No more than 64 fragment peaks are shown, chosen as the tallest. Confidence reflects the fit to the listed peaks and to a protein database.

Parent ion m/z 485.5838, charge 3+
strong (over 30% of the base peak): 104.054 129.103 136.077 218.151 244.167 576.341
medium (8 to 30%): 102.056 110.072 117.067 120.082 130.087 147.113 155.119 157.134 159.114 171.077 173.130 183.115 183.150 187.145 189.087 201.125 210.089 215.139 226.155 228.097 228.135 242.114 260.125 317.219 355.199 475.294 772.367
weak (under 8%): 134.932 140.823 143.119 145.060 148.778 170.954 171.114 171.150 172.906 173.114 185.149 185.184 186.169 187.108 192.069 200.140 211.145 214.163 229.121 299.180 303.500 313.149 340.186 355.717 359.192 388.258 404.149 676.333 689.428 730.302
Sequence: GSTVEEYITSAVAK
Assignment confidence: confident
Other contenders: -
PTMs: none
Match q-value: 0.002
From protein: Elongation factor Ts (tsf, P80700)
Protein positions: 118-131
Species: Bacillus subtilis
Termini: one end was not made by the enzyme
Stretches of unproven order: G1-S2, T3-Y7
Peak identities: 147.113 y1, 218.151 y2, 317.219 y3, 159.114 y3^2, 388.258 y4, 475.294 y5, 576.341 y6, 689.428 y7, 145.060 b2, 129.103 y1-H2O, 130.087 y1-NH3, 200.140 y2-H2O, 201.125 y2-NH3, 228.097 b3-H2O, 117.067 a2, 242.114 internal TSA-H2O, 260.125 internal TSA, 102.056 Imm-E, 136.077 Imm-Y

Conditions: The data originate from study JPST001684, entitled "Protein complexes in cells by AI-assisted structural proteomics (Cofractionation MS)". This one is from Bacillus subtilis subsp. subtilis str. 168. Conditions of this sample: strain: 168. Enzyme used for proteolysis: trypsin. Instrument used: Q Exactive.